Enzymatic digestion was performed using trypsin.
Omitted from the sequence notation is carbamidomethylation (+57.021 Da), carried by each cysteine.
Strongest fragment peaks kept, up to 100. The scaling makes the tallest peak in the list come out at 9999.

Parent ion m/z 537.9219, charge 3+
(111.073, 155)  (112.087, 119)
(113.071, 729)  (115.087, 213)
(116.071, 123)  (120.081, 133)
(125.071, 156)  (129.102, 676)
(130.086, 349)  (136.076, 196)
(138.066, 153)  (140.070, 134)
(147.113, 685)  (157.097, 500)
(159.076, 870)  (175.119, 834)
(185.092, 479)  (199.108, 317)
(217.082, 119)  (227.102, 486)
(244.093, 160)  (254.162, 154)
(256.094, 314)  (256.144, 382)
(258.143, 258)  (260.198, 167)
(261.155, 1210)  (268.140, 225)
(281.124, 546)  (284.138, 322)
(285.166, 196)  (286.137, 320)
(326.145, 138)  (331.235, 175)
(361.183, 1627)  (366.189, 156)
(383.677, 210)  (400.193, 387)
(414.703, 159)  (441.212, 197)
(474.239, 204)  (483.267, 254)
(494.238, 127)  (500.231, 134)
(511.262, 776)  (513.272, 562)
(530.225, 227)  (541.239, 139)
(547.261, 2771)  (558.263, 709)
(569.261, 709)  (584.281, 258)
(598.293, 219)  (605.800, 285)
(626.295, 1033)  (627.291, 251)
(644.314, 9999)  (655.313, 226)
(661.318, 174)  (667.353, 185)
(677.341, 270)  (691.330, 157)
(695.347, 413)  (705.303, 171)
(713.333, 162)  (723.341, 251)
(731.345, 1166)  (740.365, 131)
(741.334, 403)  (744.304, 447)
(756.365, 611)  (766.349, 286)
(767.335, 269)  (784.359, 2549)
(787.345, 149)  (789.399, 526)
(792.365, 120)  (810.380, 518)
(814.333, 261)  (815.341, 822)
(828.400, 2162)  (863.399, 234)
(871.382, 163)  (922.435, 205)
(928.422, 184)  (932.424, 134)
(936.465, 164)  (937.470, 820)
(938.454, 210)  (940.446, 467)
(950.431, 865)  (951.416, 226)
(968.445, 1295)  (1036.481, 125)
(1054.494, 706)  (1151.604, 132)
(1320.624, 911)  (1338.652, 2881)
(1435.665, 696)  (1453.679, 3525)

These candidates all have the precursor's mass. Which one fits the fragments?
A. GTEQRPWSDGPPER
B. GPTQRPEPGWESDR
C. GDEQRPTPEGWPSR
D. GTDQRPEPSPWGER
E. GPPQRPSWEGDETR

D = GTDQRPEPSPWGER. Matching b and y ions: 3 for A, 1 for B, 7 for C, 18 for D and 1 for E.

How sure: 99%
Matched peaks:
| m/z | ion |
|---|---|
| 112.087 | R-NH3 immonium |
| 157.097 | int. PS-CO |
| 159.076 | b2 |
| 175.119 | y1 |
| 185.092 | int. PS |
| 199.108 | int. PE-CO |
| 217.082 | int. TD |
| 227.102 | int. PE |
| 244.093 | int. DQ |
| 254.162 | int. RP |
| 256.094 | b3-H2O |
| 256.144 | int. PW-CO |
| 284.138 | int. PW |
| 285.166 | int. QR |
| 361.183 | y3 |
| 383.677 | b7-H2O++ |
| 400.193 | int. DQR |
| 414.703 | y7++ |
| 441.212 | b8++ |
| 511.262 | int. QRPE |
| 541.239 | b5-NH3 |
| 547.261 | y4 |
| 558.263 | b5 |
| 605.800 | y10++ |
| 626.295 | b11++ |
| 627.291 | y5-NH3 |
| 644.314 | y5 |
| 655.313 | b6 |
| 661.318 | y11-NH3++ |
| 713.333 | y6-H2O |
| 731.345 | y6 |
| 756.365 | a7 |
| 766.349 | b7-H2O |
| 767.335 | b7-NH3 |
| 784.359 | b7 |
| 828.400 | y7 |
| 863.399 | b8-H2O |
| 940.446 | a9 |
| 950.431 | b9-H2O |
| 951.416 | b9-NH3 |
| 968.445 | b9 |
| 1036.481 | y9-H2O |
| 1054.494 | y9 |
| 1338.652 | y11 |
| 1435.665 | y12-H2O |
| 1453.679 | y12 |